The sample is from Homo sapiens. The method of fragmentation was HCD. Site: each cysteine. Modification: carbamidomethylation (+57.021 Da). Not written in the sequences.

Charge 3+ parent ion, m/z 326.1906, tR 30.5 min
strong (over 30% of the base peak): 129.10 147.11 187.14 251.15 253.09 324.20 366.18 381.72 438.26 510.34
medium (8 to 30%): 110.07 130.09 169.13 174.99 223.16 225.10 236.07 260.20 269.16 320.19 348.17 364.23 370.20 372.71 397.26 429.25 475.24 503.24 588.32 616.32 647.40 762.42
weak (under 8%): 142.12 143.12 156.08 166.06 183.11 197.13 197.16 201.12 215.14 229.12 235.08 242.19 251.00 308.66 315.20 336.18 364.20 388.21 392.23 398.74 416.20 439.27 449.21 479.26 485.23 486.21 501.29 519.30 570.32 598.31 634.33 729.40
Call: TLDHLHLK [firm]
Chemical formula: C44H73N13O12 | Calculated mass: 975.5502 Da | Error: -0.2 ppm | Intensity explained: 77% | Bond coverage: 7 of 7 | Protein: Testis-specific serine kinase substrate (TSKS, Q9UJT2) | Residues: 546-553 | Organism: Homo sapiens
Marked peaks: 187.14 is a2, 381.72 is y6 2+, 324.20 is y5 2+, 129.10 is y1-H2O, 251.15 is int. HL, 253.09 is int. DH, 366.18 is int. LDH, 147.11 is y1, 438.26 is y7 2+, 510.34 is y4, 130.09 is y1-NH3, 110.07 is imm. H, 503.24 is int. DHLH, 397.26 is y3, 372.71 is y6-H2O 2+, 260.20 is y2, 429.25 is y7-H2O 2+, 320.19 is precursor-H2O 3+, 647.40 is y5, 223.16 is int. HL-CO, 225.10 is int. DH-CO, 762.42 is y6, 364.23 is int. LHL, 215.14 is b2, 242.19 is y2-H2O, 479.26 is int. LDHL, 388.21 is int. HLH, 201.12 is int. LD-CO, 501.29 is int. HLHL, 229.12 is int. LD, 449.21 is b4-H2O, 197.13 is b2-H2O